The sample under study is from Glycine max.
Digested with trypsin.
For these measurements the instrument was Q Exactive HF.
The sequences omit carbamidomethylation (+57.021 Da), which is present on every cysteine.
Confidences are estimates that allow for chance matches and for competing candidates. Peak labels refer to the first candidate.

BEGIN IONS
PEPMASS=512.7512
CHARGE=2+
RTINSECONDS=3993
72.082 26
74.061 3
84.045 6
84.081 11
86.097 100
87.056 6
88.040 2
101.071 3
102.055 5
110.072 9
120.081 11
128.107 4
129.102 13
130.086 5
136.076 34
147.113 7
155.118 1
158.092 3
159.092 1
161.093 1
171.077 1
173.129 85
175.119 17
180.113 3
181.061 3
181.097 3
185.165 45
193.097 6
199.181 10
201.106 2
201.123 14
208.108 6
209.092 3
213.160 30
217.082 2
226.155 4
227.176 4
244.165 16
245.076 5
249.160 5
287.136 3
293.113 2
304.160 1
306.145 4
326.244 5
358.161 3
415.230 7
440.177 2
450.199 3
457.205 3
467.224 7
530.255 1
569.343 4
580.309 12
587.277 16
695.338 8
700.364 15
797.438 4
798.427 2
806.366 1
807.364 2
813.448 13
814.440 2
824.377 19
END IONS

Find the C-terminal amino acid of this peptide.
R, arginine.

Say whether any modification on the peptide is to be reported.
No, nothing to report.

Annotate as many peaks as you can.
imm. E-H2O: 84.05
imm. L/I: 86.10
imm. D: 88.04
imm. E: 102.06
imm. Y: 136.08
y1-NH3: 158.09
a2: 173.13
y1: 175.12
b2: 201.12
int(ED-CO): 217.08
int(ED): 245.08
y2-NH3: 287.14
int(YE): 293.11
y2: 304.16
int(IED): 358.16
y3-NH3: 450.20
y3: 467.22
y4: 580.31
y5: 695.34
y6-H2O: 806.37
y6: 824.38

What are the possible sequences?
1. SIEDIYER: 0.99
Another precursor seems to contribute: VIILGDGNPK (2+), giving y1 147.11, b2 213.16, y2 244.17, b3 326.24, y4 415.23, y5 530.26, y6 587.28, y7 700.36, y8 813.45